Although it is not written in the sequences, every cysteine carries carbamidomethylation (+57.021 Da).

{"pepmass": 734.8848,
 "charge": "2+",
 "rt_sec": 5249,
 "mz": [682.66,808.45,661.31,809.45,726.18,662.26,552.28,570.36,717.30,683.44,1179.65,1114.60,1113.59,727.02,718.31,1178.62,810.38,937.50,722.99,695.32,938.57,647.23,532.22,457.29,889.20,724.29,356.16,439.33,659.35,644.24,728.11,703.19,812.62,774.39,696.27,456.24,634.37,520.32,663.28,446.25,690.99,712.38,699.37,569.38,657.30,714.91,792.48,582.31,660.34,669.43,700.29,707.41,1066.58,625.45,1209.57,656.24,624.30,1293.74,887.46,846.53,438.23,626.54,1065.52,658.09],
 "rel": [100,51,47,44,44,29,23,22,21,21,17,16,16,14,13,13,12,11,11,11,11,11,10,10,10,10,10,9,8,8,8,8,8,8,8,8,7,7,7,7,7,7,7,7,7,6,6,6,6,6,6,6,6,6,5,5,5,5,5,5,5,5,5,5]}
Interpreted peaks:
m/z 532.22: y5
m/z 661.31: y6
m/z 774.39: y7
m/z 887.46: y8
m/z 1113.59: y10
m/z 356.16: b3
m/z 582.31: b5
m/z 695.32: b6
m/z 808.45: b7
m/z 937.50: b8
m/z 1065.52: b9
m/z 1178.62: b10
m/z 644.24: y6-17
m/z 1209.57: y11-17
m/z 726.18: precursor-18^2+
Call: NQLPELIEQINAS
Match probability: 99%
Share of listed intensity explained: 30%; From protein: Bifunctional protein PutA (putA, P09546); Residues: 1032-1044; Protein's organism: Escherichia coli; Termini: one end was not made by the enzyme; Residues whose order the peaks leave open: N1-L3, P4-E5, N11-S13

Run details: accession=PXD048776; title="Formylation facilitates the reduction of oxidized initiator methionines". Organism of origin: Escherichia coli. Sample details: method: C18 nanoLC, Orbitrap Fusion Lumos, positive mode, DDA CID. Cleavage enzyme: trypsin. Frag. method: CID. Fragment tolerance: 0.5 m/z.